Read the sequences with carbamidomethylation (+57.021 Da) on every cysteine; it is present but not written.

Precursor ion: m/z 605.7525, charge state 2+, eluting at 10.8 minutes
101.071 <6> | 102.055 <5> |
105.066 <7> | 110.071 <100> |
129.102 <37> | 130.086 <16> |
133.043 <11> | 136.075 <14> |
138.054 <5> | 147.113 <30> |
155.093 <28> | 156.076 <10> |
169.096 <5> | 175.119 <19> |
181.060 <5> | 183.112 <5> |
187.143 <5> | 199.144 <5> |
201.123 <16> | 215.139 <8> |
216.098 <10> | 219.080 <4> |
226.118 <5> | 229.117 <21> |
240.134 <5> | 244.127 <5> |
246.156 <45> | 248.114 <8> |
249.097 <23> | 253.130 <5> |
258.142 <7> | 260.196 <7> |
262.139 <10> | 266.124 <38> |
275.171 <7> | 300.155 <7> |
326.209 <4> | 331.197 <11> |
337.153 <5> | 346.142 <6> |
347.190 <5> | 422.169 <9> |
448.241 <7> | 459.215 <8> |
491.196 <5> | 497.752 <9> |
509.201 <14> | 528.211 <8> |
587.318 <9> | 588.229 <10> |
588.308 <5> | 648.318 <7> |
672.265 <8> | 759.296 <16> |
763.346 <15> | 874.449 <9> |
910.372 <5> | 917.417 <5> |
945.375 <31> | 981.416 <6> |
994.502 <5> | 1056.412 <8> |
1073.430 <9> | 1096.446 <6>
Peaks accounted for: [(101.071, "imm(Q)"), (110.071, "imm(H)"), (129.102, "y1-H2O"), (130.086, "y1-NH3"), (133.043, "imm(C(cam))"), (136.075, "imm(Y)"), (147.113, "y1"), (244.127, "y2-H2O"), (248.114, "b2-H2O"), (249.097, "b2-NH3"), (262.139, "y2"), (266.124, "b2"), (422.169, "y3"), (509.201, "y4"), (528.211, "y8-H2O²⁺"), (672.265, "y5"), (759.296, "y6"), (945.375, "y7"), (1056.412, "y8-NH3"), (1073.430, "y8")]
Suggested sequence: HQWSYSCDK
Certainty: confident
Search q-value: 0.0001
Neutral mass: 1209.490 Da
Order not shown by the fragments: none

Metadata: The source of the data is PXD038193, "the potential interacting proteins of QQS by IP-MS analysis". In terms of species, the sample is from Arabidopsis thaliana. Sample details: material: anthers; time: flower stage 12-15; genotype: QQS overexpression (35S:QQS-Flag); extract: anti-FLAG immunoprecipitation. Proteins were proteolysed with trypsin. These are HCD spectra acquired on LTQ.